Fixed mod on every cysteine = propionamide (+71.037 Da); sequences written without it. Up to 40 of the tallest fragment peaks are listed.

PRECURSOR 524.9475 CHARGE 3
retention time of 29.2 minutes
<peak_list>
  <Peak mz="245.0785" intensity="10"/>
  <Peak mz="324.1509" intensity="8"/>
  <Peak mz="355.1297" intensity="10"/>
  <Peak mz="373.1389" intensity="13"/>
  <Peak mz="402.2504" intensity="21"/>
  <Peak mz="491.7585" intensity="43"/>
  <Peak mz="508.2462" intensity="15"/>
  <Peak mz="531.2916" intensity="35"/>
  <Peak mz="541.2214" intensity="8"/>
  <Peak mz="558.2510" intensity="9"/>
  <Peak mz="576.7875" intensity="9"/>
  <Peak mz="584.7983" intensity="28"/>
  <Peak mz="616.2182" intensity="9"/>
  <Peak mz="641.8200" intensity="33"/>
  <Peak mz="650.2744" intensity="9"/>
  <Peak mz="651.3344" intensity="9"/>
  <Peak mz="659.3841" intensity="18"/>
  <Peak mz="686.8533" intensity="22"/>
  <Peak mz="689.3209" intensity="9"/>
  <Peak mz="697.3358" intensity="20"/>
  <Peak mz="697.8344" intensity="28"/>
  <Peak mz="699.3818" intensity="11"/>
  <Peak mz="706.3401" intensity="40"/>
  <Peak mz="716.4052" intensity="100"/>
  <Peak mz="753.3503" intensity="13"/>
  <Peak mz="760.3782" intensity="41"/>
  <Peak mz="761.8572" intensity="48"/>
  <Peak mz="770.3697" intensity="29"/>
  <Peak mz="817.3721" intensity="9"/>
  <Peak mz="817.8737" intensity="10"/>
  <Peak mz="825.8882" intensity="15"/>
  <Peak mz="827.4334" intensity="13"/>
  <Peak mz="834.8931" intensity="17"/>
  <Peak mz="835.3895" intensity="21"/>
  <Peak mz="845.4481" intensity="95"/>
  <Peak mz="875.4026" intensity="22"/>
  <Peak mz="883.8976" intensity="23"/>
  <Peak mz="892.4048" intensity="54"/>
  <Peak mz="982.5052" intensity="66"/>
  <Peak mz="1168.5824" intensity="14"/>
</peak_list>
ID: TVAGLAGKDPVQCSR
Confidence: 85%
Not ruled out: something unlisted - 15%
PTMs: only the fixed ones; Matched intensity: 9%; Bond coverage: 4 of 14; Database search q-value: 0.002
Annotated peaks: 760.3782 [y6]; 875.4026 [y7]; 686.8533 [y13²⁺]; 651.3344 [y12²⁺]

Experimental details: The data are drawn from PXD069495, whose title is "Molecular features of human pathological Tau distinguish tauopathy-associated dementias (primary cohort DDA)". The sample under study is from Homo sapiens. Experimental condition: material: cerebral cortex; clinical group: Alzheimer disease; extract: sarkosyl-insoluble fraction. Proteins were subjected to digestion with trypsin. MS instrument: timsTOF Pro.